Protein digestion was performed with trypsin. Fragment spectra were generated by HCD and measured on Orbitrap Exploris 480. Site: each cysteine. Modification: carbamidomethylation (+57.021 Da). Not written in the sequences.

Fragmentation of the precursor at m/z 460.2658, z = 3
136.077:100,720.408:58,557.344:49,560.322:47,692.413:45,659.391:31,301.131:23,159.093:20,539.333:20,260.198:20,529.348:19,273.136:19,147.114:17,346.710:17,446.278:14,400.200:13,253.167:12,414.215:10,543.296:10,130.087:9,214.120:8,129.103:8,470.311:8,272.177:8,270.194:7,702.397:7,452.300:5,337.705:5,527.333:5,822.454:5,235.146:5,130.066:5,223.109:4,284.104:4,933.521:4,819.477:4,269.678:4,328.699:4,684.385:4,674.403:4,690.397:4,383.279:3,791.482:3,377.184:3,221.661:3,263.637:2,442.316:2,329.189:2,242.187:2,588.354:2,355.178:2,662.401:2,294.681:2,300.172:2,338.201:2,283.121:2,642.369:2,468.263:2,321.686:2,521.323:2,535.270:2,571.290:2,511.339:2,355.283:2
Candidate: LRISSYVNWIK
Chance of being right: 99%
Next best: none close
Chemical formula: C65H103N17O16
Calculated mass: 1377.7769 Da
Intensity explained: 87%
Bonds covered: 9 of 10
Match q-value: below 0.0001
Residues whose order the peaks leave open: L1-R2
Interpreted peaks:
136.077  Imm-Y
720.408  b6
557.344  b5
560.322  y4
692.413  a6
659.391  y5
301.131  internal NW
159.093  Imm-W
539.333  b5-H2O
260.198  y2
529.348  a5
273.136  internal NW-CO
147.114  y1
446.278  y3
400.200  internal VNW
253.167  b2-NH3
414.215  internal NWI
543.296  y4-NH3
130.087  y1-NH3
214.120  internal VN
129.103  y1-H2O
470.311  b4
272.177  internal WI-CO
270.194  b2
702.397  b6-H2O
452.300  b4-H2O
822.454  y6
933.521  b8
819.477  b7
383.279  b3
791.482  a7
377.184  internal YVN
442.316  a4
242.187  y2-H2O
300.172  internal WI
642.369  y5-NH3
321.686  y5-NH3²⁺
355.283  a3